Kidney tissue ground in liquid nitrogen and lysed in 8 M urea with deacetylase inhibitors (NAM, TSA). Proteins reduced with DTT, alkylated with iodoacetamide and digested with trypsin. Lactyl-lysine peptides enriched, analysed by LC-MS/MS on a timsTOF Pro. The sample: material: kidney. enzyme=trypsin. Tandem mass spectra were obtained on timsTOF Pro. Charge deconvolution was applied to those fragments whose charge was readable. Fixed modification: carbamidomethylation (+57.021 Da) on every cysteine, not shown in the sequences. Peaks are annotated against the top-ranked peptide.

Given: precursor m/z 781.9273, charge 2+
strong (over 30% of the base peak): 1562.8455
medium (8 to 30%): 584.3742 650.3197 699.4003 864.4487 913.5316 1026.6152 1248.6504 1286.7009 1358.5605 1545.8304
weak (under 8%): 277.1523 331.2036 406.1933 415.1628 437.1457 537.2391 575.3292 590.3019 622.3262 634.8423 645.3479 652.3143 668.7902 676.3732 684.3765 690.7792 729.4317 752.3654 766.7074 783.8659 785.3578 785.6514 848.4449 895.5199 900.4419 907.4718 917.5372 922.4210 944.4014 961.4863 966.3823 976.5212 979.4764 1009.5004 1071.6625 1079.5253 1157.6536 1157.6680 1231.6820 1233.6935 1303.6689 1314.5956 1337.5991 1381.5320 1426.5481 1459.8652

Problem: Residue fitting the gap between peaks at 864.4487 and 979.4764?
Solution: The gap amounts to 115.0277; the matching residue is aspartate (D) at residue mass 115.0269.

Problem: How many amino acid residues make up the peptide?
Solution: Peptide length = 12 residues.

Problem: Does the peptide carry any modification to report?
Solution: Yes. The peptide carries the following: hydroxyisobutyrylation on K6.

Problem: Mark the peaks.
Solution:
277.1523 → b2
406.1933 → b3
537.2391 → b4
584.3742 → y5
622.3262 → a5
634.8423 → y10-18^2+
650.3197 → b5
699.4003 → y6
864.4487 → b6
895.5199 → y7-18
913.5316 → y7
979.4764 → b7
1026.6152 → y8
1157.6536 → y9
1286.7009 → y10
1562.8455 → p

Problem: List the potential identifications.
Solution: YLEMLK[hydroxyisobutyryl]DPNIIK [90%]

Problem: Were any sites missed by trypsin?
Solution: Count: 0.

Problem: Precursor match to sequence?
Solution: Calculated m/z 781.9286 implies an error of -1.6 ppm.

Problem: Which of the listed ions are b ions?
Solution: b2, b3, b4, b5, b6 and b7.